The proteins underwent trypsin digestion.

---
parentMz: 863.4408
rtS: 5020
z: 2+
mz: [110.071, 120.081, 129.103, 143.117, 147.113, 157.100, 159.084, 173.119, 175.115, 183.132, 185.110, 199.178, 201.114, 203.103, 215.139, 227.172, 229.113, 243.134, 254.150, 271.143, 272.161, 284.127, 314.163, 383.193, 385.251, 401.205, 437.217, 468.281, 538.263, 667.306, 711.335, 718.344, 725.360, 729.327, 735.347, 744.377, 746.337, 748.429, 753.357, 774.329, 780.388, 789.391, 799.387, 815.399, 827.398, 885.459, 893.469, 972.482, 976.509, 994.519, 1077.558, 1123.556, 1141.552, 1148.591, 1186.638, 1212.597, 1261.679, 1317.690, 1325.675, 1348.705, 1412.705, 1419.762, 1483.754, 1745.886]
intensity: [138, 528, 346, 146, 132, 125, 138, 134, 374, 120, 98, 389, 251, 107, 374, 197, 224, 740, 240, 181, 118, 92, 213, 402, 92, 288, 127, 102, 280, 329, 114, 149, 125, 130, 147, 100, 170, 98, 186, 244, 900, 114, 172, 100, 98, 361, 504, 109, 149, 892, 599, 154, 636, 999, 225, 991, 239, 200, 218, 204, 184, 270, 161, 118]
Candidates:
- IEASLAM[+15.9949]TILETFDR (0.99)
Mods: oxidation on M7
Theoretical neutral mass: 1724.8655 Da
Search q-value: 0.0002
Peak identities: y3+ at 437.217, y4+ at 538.263, y5+ at 667.306, y6+ at 780.388, y7+ at 893.469, y8+ at 994.519, y9+ at 1141.552, y10+ at 1212.597, y11+ at 1325.675, y12+ at 1412.705, y13+ at 1483.754, b2+ at 243.134, b4+ at 401.205, y8-H2O+ at 976.509, y9-CH4SO+ at 1077.558, y9-H2O+ at 1123.556, y10-CH4SO+ at 1148.591, y11-CH4SO+ at 1261.679, y12-CH4SO+ at 1348.705, b4-H2O+ at 383.193, b8-H2O+ at 815.399, a2+ at 215.139, ASL-H2O internal at 254.150, ASL internal at 272.161, imm F at 120.081